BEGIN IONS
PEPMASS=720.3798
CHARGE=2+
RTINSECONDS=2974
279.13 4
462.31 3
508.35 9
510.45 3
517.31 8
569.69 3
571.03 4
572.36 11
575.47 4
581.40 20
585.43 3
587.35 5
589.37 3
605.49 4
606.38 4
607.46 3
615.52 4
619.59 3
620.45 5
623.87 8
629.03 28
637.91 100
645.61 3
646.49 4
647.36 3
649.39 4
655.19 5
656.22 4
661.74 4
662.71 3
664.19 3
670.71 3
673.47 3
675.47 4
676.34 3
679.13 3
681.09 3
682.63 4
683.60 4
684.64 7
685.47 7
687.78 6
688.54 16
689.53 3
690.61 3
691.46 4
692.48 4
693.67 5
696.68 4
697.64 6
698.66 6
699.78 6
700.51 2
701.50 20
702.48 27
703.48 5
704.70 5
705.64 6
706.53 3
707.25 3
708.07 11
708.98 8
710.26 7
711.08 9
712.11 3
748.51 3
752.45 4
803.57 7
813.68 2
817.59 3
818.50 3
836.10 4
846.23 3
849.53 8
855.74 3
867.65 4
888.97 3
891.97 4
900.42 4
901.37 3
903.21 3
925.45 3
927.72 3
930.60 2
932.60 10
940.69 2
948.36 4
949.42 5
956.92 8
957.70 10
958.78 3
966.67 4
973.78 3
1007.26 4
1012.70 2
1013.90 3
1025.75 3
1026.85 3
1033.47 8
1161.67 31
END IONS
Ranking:
- HLPNLLDETQIF (secure)
PTMs: none; Calculated monoisotopic mass: 1438.7456 Da; Explained intensity: 39%; Cleavages seen: 8 of 11; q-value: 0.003; Protein: MKI67 FHA domain-interacting nucleolar phosphoprotein (NIFK, Q9BYG3); Observed mass: 1438.745 Da; Termini: one end was not made by the enzyme
Peak annotations: 462.31 (b4) | 508.35 (y4) | 517.31 (b9++) | 572.36 (b10-H2O++) | 575.47 (b5) | 581.40 (b10++) | 629.03 (b11-H2O++) | 637.91 (b11++) | 688.54 (b6) | 689.53 (b6 13C) | 752.45 (y6) | 803.57 (b7) | 932.60 (b8) | 1161.67 (b10)

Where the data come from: Derived from Homo sapiens. The sample: strain: HEK293T; material: cells; treatment: bait: MALAT1-targeting guide RNA; method: CARPID proximity labelling, LC-MS/MS. Enzymatic digestion was performed using trypsin. MS2 resolution: low (0.5 m/z tolerance).